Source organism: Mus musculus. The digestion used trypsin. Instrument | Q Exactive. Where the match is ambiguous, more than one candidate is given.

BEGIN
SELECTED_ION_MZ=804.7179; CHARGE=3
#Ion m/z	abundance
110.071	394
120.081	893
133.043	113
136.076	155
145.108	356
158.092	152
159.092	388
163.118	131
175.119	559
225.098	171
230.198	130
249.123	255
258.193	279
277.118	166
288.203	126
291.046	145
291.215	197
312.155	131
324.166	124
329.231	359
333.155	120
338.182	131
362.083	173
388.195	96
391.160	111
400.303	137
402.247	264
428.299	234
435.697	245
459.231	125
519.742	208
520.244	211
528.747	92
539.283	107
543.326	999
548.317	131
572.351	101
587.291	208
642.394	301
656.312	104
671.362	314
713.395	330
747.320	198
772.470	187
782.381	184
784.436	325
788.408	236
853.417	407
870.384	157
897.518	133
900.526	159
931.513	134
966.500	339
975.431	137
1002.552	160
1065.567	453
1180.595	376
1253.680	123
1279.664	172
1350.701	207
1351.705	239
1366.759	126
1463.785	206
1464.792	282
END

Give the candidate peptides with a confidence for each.
[iTRAQ4plex]-QDAQC[Carbamidomethyl]IDC[Carbamidomethyl]FQAFLPVHYR (99%)

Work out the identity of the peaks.
m/z 175.119: y(1)
m/z 338.182: y(2)
m/z 671.362: y(5)
m/z 931.513: y(7)
m/z 1002.552: y(8)
m/z 388.195: b(2)
m/z 459.231: b(3)
m/z 587.291: b(4)
m/z 747.320: b(5)
m/z 975.431: b(7)
m/z 158.092: y(1)-NH3
m/z 110.071: H immonium
m/z 120.081: F immonium
m/z 133.043: C(cam) immonium
m/z 136.076: Y immonium
m/z 145.108: intact tag

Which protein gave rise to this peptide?
GPI alpha-1,4-mannosyltransferase I, stabilizing subunit (Pigx, Q99LV7), residues 130 to 147.

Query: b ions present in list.
b2, b3, b4, b5 and b7.